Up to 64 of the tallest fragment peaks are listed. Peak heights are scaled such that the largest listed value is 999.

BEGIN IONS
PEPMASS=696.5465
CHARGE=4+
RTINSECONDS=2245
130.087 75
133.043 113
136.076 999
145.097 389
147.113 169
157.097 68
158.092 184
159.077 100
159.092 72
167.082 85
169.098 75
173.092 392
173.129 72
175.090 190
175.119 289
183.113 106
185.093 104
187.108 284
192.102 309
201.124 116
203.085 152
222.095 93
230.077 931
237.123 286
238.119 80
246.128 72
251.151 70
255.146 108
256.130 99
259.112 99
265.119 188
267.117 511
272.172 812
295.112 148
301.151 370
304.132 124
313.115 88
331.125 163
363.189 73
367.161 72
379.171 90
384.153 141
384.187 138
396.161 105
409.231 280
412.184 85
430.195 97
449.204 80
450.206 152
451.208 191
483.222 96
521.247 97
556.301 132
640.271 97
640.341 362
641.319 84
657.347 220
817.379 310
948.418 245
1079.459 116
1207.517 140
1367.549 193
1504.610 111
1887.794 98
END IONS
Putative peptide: GGDVTAMYTPSAQHC[Carbamidomethyl]QMMC[Carbamidomethyl]TFHPR
P(correct): 98%
Modified residues: carbamidomethylation on C15 and carbamidomethylation on C19; Molecular formula: C115H175N35O36S5; Theoretical neutral mass: 2782.1543 Da; Precursor error: +0.9 ppm; Explained intensity: 74%; Bond coverage: 14 of 23; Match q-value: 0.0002; Species: Equus caballus; Measured neutral mass: 2782.157 Da; Stretches of unproven order: G1-D3, V4-T5, A6-T9, P10-Q13
Peak annotations:
* 175.119 = y1
* 272.172 = y2
* 409.231 = y3
* 556.301 = y4
* 657.347 = y5
* 817.379 = y6
* 948.418 = y7
* 1079.459 = y8
* 1207.517 = y9
* 1367.549 = y10
* 1504.610 = y11
* 1887.794 = y15
* 230.077 = b3
* 430.195 = b5
* 158.092 = y1-NH3
* 255.146 = y2-NH3
* 412.184 = b5-H2O
* 483.222 = b6-H2O
* 145.097 = int TA-CO
* 157.097 = int PS-CO
* 159.077 = int SA
* 167.082 = int PS-H2O
* 173.092 = int TA
* 173.129 = int VT-CO
* 175.090 = int AM-CO
* 183.113 = int VT-H2O
* 185.093 = int PS
* 201.124 = int VT
* 203.085 = int AM
* 237.123 = int YT-CO
* 238.119 = int PSA-H2O
* 256.130 = int PSA
* 265.119 = int YT
* 267.117 = int MY-CO
* 295.112 = int MY
* 304.132 = int TAM
* 384.187 = int PSAQ
* 396.161 = int MYT
* 449.204 = int YTPS
* 521.247 = int PSAQH
* 133.043 = immonium C(cam)
* 136.076 = immonium Y

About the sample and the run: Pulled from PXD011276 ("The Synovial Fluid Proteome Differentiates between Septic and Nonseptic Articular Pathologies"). Material from Equus caballus was analysed. Experimental condition: material: synovial fluid; health: osteochondrosis; extract: ProteoMiner low-abundance protein enrichment, on-bead tryptic digest. Proteins were proteolysed with trypsin. MS/MS acquired on Q Exactive.